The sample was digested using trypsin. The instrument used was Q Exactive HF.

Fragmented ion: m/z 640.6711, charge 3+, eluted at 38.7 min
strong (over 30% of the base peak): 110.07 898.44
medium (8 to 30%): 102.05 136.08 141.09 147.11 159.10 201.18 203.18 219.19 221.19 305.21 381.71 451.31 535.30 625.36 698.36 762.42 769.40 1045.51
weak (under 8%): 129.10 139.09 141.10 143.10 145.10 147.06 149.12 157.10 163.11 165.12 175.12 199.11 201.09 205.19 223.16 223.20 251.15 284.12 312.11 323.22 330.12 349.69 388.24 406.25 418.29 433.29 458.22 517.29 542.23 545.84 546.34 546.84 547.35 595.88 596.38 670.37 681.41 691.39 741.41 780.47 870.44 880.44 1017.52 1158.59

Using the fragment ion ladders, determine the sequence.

Precursor m/z 640.6711, charge 3+, neutral mass 1918.991 Da.

y series, C-terminal residue first, counted from water plus a proton (19.018):
y1 451.31: +432.29 = K(+304.21)
y(n) 625.36: +174.05 = possibly S + S
y(n) 762.42: +137.06 = H
Taking the last y ion from MH+ leaves 1157.58 = a gap of unknown composition

b series, read from the N-terminus, starting from a proton (1.007):
b1 406.25: +405.24 = T with the terminal +304.21
b2 535.30: +129.05 = E
b3 698.36: +163.06 = Y
b4 769.40: +71.04 = A
b5 898.44: +129.04 = E
b6 1045.51: +147.07 = F
b7 1158.59: +113.08 = L/I
Step from the last b ion to MH+ less water: 743.40 = a gap of unknown composition

Sequence with mass gaps: [+304.2054]-TEYAEFLH<174.05>K[+304.2054]. Read L as L or I.

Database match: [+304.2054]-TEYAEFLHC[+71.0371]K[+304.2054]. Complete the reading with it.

C[+71.0371] accounts for the 174.05 gap (calc. 174.046).
Its calculated mass is 1919.007 Da, and the precursor gives 1918.991.

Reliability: 0.90
Peak assignments: 451.31 y1; 625.36 y2; 762.42 y3; 381.71 y3^2; 406.25 b1; 535.30 b2; 698.36 b3; 769.40 b4; 898.44 b5; 1045.51 b6; 1158.59 b7; 517.29 b2-H2O; 670.37 a3; 870.44 a5; 1017.52 a6; 201.09 int(AE); 223.16 int(LH-CO); 251.15 int(LH); 312.11 int(HC[+71.0371]); 102.05 E immonium; 110.07 H immonium; 136.08 Y immonium; 305.21 tag ion